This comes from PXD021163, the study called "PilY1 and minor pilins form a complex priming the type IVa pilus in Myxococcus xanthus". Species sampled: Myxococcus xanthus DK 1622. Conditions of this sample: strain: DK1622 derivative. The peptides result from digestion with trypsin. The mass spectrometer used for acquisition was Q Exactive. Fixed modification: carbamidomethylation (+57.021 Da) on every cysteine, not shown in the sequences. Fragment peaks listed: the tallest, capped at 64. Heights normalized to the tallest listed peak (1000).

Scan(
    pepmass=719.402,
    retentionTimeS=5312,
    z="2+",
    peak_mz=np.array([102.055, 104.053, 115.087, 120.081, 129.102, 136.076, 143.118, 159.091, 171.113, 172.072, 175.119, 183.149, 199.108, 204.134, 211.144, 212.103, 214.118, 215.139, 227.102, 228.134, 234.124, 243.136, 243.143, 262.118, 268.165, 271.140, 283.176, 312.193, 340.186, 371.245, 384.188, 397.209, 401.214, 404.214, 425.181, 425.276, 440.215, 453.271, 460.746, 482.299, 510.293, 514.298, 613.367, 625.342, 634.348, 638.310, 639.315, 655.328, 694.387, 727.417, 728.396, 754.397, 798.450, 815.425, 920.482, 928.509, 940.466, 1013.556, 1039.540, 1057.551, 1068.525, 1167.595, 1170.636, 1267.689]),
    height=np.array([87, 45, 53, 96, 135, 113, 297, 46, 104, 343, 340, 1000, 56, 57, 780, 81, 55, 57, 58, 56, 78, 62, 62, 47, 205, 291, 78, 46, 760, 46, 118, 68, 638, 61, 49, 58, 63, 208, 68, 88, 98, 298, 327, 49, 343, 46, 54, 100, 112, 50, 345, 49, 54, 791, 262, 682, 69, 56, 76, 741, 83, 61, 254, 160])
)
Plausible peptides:
1. GLPLELSDVLPER 70%
2. GLPLELSDVIPER 30%
I/L variants: identical fragment masses.
Precursor neutral mass: 1436.789 Da
Annotation, assuming the first: 175.119: y1 | 401.214: y3 | 514.298: y4 | 613.367: y5 | 728.396: y6 | 815.425: y7 | 928.509: y8 | 1057.551: y9 | 1170.636: y10 | 1267.689: y11 | 634.348: y11^2+ | 171.113: b2 | 268.165: b3 | 510.293: b5 | 384.188: y3-NH3 | 1039.540: y9-H2O | 625.342: y11-H2O^2+ | 143.118: a2 | 482.299: a5 | 183.149: internal LP-CO | 199.108: internal PE-CO | 211.144: internal LP | 215.139: internal LE-CO | 227.102: internal PE | 243.136: internal LE | 340.186: internal PLE | 453.271: internal LPLE | 655.328: internal PLELSD | 102.055: imm. E